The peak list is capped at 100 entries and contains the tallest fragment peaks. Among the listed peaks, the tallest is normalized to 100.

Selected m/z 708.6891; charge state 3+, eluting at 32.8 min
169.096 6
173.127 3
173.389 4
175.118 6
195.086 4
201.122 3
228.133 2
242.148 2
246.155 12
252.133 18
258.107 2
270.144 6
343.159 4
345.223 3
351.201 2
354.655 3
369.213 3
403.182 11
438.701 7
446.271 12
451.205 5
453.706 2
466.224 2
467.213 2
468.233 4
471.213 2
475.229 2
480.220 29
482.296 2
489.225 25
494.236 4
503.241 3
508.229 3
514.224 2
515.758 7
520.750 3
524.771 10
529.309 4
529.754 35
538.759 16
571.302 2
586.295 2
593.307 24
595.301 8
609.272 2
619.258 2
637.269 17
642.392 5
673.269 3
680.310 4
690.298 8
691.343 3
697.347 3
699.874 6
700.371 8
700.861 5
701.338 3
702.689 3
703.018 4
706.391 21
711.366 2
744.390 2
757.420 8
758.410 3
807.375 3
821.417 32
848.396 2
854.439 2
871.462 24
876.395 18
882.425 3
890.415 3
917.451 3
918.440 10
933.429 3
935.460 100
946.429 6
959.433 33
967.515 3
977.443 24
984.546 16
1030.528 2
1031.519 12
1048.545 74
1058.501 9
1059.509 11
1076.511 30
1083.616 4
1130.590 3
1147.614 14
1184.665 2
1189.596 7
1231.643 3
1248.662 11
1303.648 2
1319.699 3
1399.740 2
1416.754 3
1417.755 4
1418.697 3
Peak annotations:
y1 +R 175.118
y2 +A 246.155
y3 +V 345.223
y4 +T 446.271
y5 +M[Oxidation] 593.307
y6 +I 706.391
y7 +D 821.417
y8 +N 935.460
y8²⁺ 468.233
y9 +L 1048.545
y9²⁺ 524.771
y10 +V 1147.614
y11 +T 1248.662
y12 +A 1319.699
y13 +P 1416.754
b2 +GH 195.086
b6 451.205
b7 +G 508.229
b8 +E 637.269
b9²⁺ +A 354.655
b10²⁺ +P 403.182
b11 +A 876.395
b11²⁺ 438.701
b12 +T 977.443
b12²⁺ 489.225
b13 +V 1076.511
b13²⁺ 538.759
b14 +L 1189.596
b14²⁺ 595.301
b15 +N 1303.648
b19²⁺ 890.415
y5-CH4SO 529.309
y6-CH4SO 642.392
y7-CH4SO 757.420
y8-CH4SO 871.462
y8-H2O 917.451
y8-NH3 918.440
y9-CH4SO 984.546
y9-H2O 1030.528
y9-NH3 1031.519
y10-CH4SO 1083.616
y10-NH3 1130.590
y11-CH4SO 1184.665
y11-NH3 1231.643
y13-H2O²⁺ 699.874
y13-NH3²⁺ 700.371
b8-H2O 619.258
b9-H2O 690.298
b12-H2O 959.433
b12-H2O²⁺ 480.220
b13-H2O 1058.501
b13-H2O²⁺ 529.754
b14-H2O²⁺ 586.295
a8 609.272
a11 848.396
p-H2O³⁺ 702.689
p-NH3³⁺ 703.018
internal-AP 169.096
internal-TV-CO 173.127
internal-TV 201.122
internal-LN 228.133
internal-PAT-H2O 252.133
internal-AGE 258.107
internal-PAT 270.144
internal-LND 343.159
internal-PATV 369.213
internal-PATVL 482.296
b13-H2O 13C 1059.509
y13 13C 1417.755
First choice: GHGAGAGEAPATVLNDIM[Oxidation]TVAR
P(correct): 0.99
Elemental formula: C88H146N28O31S | Calculated monoisotopic mass: 2123.0430 Da | Explained intensity: 90% | Backbone bonds with an ion: 17 of 21 | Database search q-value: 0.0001 | Protein's organism: Ferrimicrobium acidiphilum | Observed mass: 2123.045 Da | Residues whose order the peaks leave open: G1-H2, G3-A6

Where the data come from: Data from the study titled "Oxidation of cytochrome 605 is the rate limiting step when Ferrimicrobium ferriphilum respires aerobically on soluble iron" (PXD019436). The specimen is from Ferrimicrobium acidiphilum DSM 19497. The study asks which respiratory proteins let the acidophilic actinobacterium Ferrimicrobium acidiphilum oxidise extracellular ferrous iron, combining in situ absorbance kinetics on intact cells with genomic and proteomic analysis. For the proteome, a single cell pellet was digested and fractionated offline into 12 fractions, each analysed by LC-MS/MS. The proteins were cleaved with trypsin. The instrument was Orbitrap Fusion, and the fragmentation method was HCD.